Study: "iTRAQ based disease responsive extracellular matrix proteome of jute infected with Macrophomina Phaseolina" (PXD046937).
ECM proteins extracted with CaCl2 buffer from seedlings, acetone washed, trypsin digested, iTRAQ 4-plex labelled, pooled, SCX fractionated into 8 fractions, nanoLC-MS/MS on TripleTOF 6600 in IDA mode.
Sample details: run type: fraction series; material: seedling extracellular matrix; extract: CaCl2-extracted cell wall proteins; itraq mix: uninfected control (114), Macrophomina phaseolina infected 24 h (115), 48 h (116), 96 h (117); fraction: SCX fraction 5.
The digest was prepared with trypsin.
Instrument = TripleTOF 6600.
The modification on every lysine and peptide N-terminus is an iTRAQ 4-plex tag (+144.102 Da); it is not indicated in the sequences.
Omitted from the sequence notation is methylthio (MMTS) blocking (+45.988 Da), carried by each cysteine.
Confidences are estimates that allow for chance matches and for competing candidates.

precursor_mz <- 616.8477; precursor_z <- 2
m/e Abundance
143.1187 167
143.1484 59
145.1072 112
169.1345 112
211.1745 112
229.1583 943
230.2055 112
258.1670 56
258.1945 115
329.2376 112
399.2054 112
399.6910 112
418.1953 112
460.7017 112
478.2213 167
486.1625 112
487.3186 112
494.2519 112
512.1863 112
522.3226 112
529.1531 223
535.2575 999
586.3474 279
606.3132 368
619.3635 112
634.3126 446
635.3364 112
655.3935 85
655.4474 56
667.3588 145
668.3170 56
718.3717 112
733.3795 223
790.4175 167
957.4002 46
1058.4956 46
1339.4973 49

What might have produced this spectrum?
LACGVVGLTPI
Conf.: secure, 99%
Could also be: nothing close

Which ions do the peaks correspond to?
b4: 535.2575
y2: 229.1583
b5: 634.3126
b6: 733.3795
b3: 478.2213
b7: 790.4175
b1: 258.1945
cleaved tag: 145.1072
a1: 230.2055
b2: 329.2376

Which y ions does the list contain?
y2.

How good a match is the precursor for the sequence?
Compared with the calculated m/z (616.8468), the error amounts to +1.5 ppm.

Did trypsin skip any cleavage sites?
No, none.